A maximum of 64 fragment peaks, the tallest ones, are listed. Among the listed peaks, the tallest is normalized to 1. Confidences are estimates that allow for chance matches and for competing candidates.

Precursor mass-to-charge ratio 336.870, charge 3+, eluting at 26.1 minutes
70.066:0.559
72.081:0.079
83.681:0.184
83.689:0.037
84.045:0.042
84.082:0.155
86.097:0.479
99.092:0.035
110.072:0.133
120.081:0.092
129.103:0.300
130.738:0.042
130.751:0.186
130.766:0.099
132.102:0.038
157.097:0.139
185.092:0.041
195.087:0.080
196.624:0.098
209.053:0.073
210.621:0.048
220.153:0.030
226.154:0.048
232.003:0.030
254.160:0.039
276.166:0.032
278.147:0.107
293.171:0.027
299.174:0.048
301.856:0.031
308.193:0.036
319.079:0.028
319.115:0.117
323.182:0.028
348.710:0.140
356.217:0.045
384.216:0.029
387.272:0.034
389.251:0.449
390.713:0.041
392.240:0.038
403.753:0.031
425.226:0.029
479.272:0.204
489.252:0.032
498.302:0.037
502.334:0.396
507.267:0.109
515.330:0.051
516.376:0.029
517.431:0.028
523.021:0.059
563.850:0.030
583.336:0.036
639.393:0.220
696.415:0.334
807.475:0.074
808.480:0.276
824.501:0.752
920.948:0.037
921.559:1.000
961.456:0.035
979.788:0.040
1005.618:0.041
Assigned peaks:
132.10 y1 +L
389.25 y3 +TR
502.33 y4 +L
639.39 y5 +H
696.42 y6 +G
348.71 y6^2
921.56 y8 +PK
185.09 b2 +SP
157.10 b3^2 +K
507.27 b5 +GH
807.48 y7-NH3
403.75 y7-H2O^2
489.25 b5-H2O
479.27 a5
195.09 GH internal
226.15 PK internal
323.18 KGH internal
70.07 imm. P
84.08 imm. K-NH3
86.10 imm. L/I
110.07 imm. H
Interpretation: SPKGHLTRL
Match probability: 99%
Modifications: none; Monoisotopic mass: 1007.5876 Da; Matched intensity: 57%; Cleavages seen: 7 of 8; Source protein: DNA-3-methyladenine glycosylase (MPG, P29372); Taxon: Homo sapiens; Neutral mass: 1007.588 Da; Order not fixed by the main ion series: T7-R8

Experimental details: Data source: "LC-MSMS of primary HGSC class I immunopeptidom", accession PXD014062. The sample was obtained from Homo sapiens. Sample details: material: ovarian tumor tissue; clinical group: high-grade serous ovarian carcinoma; extract: MHC class I immunoprecipitated peptides (W6/32). Digestion protocol: none (no protease). Spectra from Q Exactive HF.